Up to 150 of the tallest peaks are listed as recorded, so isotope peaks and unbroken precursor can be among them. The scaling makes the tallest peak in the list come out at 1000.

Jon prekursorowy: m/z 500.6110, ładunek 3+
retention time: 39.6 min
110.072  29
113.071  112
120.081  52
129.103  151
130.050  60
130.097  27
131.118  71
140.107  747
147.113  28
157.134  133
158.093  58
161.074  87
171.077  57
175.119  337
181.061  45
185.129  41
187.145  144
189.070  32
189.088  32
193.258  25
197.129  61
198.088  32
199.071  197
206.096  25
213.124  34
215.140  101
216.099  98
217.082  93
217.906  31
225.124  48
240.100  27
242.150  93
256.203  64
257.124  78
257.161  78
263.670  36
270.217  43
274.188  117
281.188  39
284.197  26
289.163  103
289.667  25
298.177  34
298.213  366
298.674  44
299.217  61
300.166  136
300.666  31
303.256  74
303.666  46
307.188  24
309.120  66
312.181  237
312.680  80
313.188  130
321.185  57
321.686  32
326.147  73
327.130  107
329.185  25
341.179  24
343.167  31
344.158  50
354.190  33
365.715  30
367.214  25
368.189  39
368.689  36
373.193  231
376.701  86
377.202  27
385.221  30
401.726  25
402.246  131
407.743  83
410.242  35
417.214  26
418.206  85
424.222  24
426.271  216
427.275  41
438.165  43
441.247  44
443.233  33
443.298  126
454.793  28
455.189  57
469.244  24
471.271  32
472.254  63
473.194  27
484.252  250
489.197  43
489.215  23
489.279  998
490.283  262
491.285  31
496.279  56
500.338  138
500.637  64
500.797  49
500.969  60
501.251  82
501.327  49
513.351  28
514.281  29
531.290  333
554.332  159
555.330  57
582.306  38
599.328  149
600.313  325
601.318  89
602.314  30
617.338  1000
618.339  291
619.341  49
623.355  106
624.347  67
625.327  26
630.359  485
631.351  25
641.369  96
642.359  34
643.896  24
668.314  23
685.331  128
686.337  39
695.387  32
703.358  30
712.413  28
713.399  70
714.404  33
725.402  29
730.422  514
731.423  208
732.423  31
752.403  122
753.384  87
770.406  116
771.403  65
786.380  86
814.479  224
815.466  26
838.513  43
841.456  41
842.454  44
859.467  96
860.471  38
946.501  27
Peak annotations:
mz,ion
175.119,y1
274.188,y2
402.246,y3
489.279,y4
617.338,y5
730.422,y6
365.715,y6²⁺
859.467,y7
946.501,y8
298.213,b2
426.271,b3
554.332,b4
641.369,b5
321.185,b5²⁺
770.406,b6
158.093,y1-NH3
257.161,y2-NH3
385.221,y3-NH3
471.271,y4-H2O
472.254,y4-NH3
599.328,y5-H2O
600.313,y5-NH3
300.166,y5-H2O²⁺
712.413,y6-H2O
713.399,y6-NH3
841.456,y7-H2O
281.188,b2-NH3
623.355,b5-H2O
312.181,b5-H2O²⁺
752.403,b6-H2O
753.384,b6-NH3
376.701,b6-H2O²⁺
270.217,a2
189.088,internal SE-CO
198.088,internal QS-H2O
199.071,internal SE-H2O
216.099,internal QS
217.082,internal SE
242.150,internal LQ
257.124,internal QQ
313.188,internal K[+56.0262]Q
326.147,internal QQS-H2O
329.185,internal LQS
344.158,internal QQS
441.247,internal K[+56.0262]QQ
299.217,b2 13C
300.666,y5-H2O²⁺ 13C
312.680,b5-H2O²⁺ 13C
321.686,b5²⁺ 13C
377.202,b6-H2O²⁺ 13C
427.275,b3 13C
490.283,y4 13C
491.285,y4 13C2
601.318,y5-NH3 13C
618.339,y5 13C
619.341,y5 13C2
714.404,y6-NH3 13C
731.423,y6 13C
732.423,y6 13C2
771.403,b6 13C
842.454,y7-H2O 13C
860.471,y7 13C
Hits:
  LK[+56.0262]QQSELQSQVR | highly likely
Theoretical neutral mass: 1498.8104 Da; Mass error: +0.5 ppm; Share of listed intensity explained: 56%; Bonds covered: 10 of 11; Source protein: LIM and SH3 domain protein 1 (LASP1, Q14847); Protein's organism: Homo sapiens

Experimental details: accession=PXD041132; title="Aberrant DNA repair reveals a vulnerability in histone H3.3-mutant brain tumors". The analysed material came from Homo sapiens. The sample: strain: U2OS; material: cells (histone gel bands from total extract). Digestion was done with trypsin. Fragment spectra were generated by HCD and measured on Q Exactive HF.